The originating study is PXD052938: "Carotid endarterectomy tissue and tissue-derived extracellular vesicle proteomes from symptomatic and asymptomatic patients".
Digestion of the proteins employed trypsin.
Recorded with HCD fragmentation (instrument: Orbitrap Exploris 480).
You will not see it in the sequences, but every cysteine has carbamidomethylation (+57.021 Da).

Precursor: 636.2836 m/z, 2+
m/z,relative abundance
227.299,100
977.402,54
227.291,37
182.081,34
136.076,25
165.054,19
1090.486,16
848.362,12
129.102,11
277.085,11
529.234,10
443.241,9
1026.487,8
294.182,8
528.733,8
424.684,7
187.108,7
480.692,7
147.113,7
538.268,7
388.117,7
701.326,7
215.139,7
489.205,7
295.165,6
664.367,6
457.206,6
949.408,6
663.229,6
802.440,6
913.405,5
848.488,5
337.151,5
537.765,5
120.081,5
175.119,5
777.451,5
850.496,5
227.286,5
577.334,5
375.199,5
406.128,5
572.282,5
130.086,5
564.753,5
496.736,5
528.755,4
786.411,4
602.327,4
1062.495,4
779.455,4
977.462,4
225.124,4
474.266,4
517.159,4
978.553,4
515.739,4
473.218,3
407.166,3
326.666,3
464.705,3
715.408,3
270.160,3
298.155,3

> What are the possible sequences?
KWQEEM(ox)ELY (high, 99%)

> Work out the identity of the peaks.
- Imm-Y, 136.076
- y1, 182.081
- y2, 295.165
- b2-17, 298.155
- internal EEM(ox)-18, 388.117
- internal EEM(ox), 406.128
- b6^2+, 424.684
- b3, 443.241
- b7-17^2+, 480.692
- b7^2+, 489.205
- b4, 572.282
- b5, 701.326
- b6, 848.362
- b7-64, 913.405
- a7, 949.408
- b7, 977.402
- b8-64, 1026.487
- a8, 1062.495
- b8, 1090.486